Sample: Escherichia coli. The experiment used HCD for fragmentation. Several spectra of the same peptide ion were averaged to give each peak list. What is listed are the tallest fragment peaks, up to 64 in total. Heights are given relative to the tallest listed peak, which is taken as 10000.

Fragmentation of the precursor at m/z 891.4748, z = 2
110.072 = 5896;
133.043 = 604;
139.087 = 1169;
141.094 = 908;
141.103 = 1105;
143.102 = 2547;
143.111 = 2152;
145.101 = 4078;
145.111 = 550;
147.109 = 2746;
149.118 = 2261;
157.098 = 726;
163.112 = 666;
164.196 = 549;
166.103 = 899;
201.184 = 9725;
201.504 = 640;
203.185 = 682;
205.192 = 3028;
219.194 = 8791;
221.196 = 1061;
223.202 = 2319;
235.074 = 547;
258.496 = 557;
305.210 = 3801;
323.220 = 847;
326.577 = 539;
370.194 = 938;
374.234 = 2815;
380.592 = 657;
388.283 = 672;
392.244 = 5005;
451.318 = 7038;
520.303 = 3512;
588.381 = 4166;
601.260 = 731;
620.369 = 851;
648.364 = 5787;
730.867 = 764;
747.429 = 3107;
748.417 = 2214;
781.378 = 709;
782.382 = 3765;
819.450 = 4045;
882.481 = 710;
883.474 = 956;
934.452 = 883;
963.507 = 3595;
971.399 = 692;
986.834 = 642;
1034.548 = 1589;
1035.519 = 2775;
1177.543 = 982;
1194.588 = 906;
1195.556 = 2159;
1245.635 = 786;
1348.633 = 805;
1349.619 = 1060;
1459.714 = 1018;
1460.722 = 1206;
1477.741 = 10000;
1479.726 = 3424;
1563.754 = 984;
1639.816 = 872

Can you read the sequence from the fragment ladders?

From precursor m/z 891.4748 and charge 2+, the neutral mass comes to 1780.935 Da.

We read the y series from the C-terminus, starting from water plus a proton (19.018):
y1 451.318: +432.300 = K(+304.21)
y2 588.381: +137.063 = H
y? 748.417: +160.036 = a gap that may be C + G (this step gives no order)
y? 819.450: +71.033 = A
y? 1035.519: +216.069 = a gap that may be D + T, or E + S (this step gives no order)
Intact peptide (MH+) less the final y ion: 746.42 = a gap, left open

b series | from N-terminus | start H+ (1.007):
b1 392.244: +391.237 = S with the terminal +304.21
b2 520.303: +128.059 = Q
b3 648.364: +128.061 = Q
b4 747.429: +99.065 = V
b6 963.507: +216.078 = a gap that may be C + L/I, or D + T, or E + S (this step gives no order)
b7 1034.548: +71.041 = A
b? 1194.588: +160.040 = a gap that may be C + G (this step gives no order)
Gap from the last b ion to MH+ - H2O: 569.34 = a gap that may be H + K(+304.21) (this step gives no order)

These steps get as far as [iTRAQ8plex]-SQQV<gap 216.078>A<gap 160.040>HK[iTRAQ8plex], leaving the gaps open.

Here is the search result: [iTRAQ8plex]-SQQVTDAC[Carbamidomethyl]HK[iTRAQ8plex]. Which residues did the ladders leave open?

- TD: calculated 216.075, observed 216.078
- C[Carbamidomethyl]: calculated 160.031, observed 160.040
The whole peptide comes to 1780.935 Da, against 1780.935 measured.

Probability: 99%
Interpreted peaks: 451.32 (y1), 588.38 (y2), 748.42 (y3), 819.45 (y4), 1035.52 (y6), 392.24 (b1), 520.30 (b2), 648.36 (b3), 747.43 (b4), 963.51 (b6), 1034.55 (b7), 1194.59 (b8), 1245.64 (y8-NH3), 1177.54 (b8-NH3), 620.37 (a3), 882.48 (p-H2O(2+)), 110.07 (immonium H), 133.04 (immonium C(cam)), 305.21 (whole tag)